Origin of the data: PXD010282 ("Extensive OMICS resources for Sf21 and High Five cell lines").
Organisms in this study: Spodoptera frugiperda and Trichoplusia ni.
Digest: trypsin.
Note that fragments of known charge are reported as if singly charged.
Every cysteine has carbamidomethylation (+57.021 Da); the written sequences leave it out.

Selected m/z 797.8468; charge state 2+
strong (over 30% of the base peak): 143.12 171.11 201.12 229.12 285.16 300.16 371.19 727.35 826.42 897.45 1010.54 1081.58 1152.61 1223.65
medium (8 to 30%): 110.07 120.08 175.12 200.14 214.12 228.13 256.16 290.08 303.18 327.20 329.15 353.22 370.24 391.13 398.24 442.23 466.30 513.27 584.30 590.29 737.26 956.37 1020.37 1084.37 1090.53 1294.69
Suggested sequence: GLNLLAEM[Oxidation]GHDDM[Oxidation]F
Probability correct: 0.90
Modifications: oxidation on M8 and oxidation on M13
Molecular formula: C67H103N17O24S2
Precursor mass error: -0.8 ppm
Matched intensity: 33%
Precursor neutral mass: 1593.679 Da
Peak assignments:
- 110.07: imm H
- 120.08: imm F
- 143.12: a2
- 171.11: b2
- 285.16: b3
- 370.24: a4
- 398.24: b4
- 737.26: y6
- 897.45: b9-H2O
- 1020.37: y9-CH4SO
- 1084.37: y9